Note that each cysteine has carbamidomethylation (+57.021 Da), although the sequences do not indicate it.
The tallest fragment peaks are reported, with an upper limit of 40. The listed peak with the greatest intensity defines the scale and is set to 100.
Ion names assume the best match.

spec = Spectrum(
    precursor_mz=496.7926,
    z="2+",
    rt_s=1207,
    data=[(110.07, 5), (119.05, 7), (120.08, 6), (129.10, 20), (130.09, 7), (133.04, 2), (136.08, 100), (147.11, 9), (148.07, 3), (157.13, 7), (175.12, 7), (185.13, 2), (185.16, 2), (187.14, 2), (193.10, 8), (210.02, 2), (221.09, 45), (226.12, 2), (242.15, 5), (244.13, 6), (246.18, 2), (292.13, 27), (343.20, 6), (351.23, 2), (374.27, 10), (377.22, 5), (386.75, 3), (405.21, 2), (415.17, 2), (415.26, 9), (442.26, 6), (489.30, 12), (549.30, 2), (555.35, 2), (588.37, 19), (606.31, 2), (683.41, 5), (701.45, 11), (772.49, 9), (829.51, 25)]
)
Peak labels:
147.11 → y1 +K
246.18 → y2 +V
374.27 → y3 +K
489.30 → y4 +D
588.37 → y5 +V
701.45 → y6 +L
351.23 → y6++
772.49 → y7 +A
386.75 → y7++
829.51 → y8 +G
415.26 → y8++
221.09 → b2 +YG
292.13 → b3 +A
405.21 → b4 +L
129.10 → y1-H2O
130.09 → y1-NH3
193.10 → a2
377.22 → a4
157.13 → AL-CO internal
185.13 → AL internal
242.15 → GAL internal
244.13 → DK internal
343.20 → VDK internal
442.26 → VDKV internal
136.08 → imm. Y
Best candidate: YGALVDKVK, 99%
Modified residues: none; Chemical formula: C46H77N11O13; Precursor mass error: +0.4 ppm; Bonds covered: 8 of 8; From protein: Collagen alpha-1(VI) chain (COL6A1, P12109); Residues: 55-63; Protein's organism: Homo sapiens; Order not shown by the fragments: none

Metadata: Species sampled: Homo sapiens. Sample details: material: urine; clinical group: healthy; extract: protein fraction (ultrafiltration retentate, digested); fraction: fraction 6; method: LC-MS/MS, Q Exactive. Fragmentation = HCD.